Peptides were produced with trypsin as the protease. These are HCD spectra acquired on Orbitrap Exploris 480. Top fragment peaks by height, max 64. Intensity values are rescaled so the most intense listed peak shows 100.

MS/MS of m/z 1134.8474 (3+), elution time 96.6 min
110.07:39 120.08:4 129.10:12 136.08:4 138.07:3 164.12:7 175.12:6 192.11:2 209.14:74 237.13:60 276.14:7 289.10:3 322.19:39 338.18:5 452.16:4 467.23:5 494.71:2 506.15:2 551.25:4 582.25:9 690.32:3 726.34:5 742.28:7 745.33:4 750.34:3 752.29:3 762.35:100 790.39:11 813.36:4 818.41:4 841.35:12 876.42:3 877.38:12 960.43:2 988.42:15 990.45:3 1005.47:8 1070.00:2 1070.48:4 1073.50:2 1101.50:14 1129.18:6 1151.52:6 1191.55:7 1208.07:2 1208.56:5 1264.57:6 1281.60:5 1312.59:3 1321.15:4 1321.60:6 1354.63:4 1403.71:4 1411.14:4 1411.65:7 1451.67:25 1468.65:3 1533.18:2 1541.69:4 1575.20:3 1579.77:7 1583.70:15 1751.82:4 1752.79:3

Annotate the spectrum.
175.12 is y1+, 322.19 is y2+, 762.35 is y6+, 877.38 is y7+, 1005.47 is y8+, 1191.55 is y9+, 1354.63 is y10+, 1451.67 is y11+, 726.34 is y11++, 1579.77 is y12+, 790.39 is y12++, 1751.82 is y14+, 876.42 is y14++, 1070.00 is y17++, 1151.52 is y18++, 1281.60 is y20++, 1411.14 is y22++, 1468.65 is y23++, 1533.18 is y24++, 1583.70 is y25++, 237.13 is b2+, 338.18 is b3+, 467.23 is b4+, 582.25 is b5+, 742.28 is b6+, 841.35 is b7+, 988.42 is b8+, 494.71 is b8++, 1101.50 is b9+, 1264.57 is b10+, 745.33 is y6-NH3+, 1575.20 is y25-NH3++, 1312.59 is b21-NH3++, 209.14 is a2+, 813.36 is a7+, 1073.50 is a9+, 1129.18 is parent-NH3+++, 289.10 is internal-C[Carbamidomethyl]Q, 452.16 is internal-YC[Carbamidomethyl]Q, 506.15 is internal-TEDC[Carbamidomethyl], 690.32 is internal-PYWKD, 110.07 is immonium H, 120.08 is immonium F, 136.08 is immonium Y, 1411.65 is y22++ isotope

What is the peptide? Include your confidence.
HVTEDC[Carbamidomethyl]VFIYC[Carbamidomethyl]QVGDKPYWKDPNNDFR
ID confidence: firm
Next best: none

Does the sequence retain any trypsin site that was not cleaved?
Number missed: 1, directly after K20.

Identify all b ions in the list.
b2, b3, b4, b5, b6, b7, b8, b9 and b10.

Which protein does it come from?
Thioredoxin domain-containing protein 17 (Txndc17, Q9CQM5), residues 59 to 85.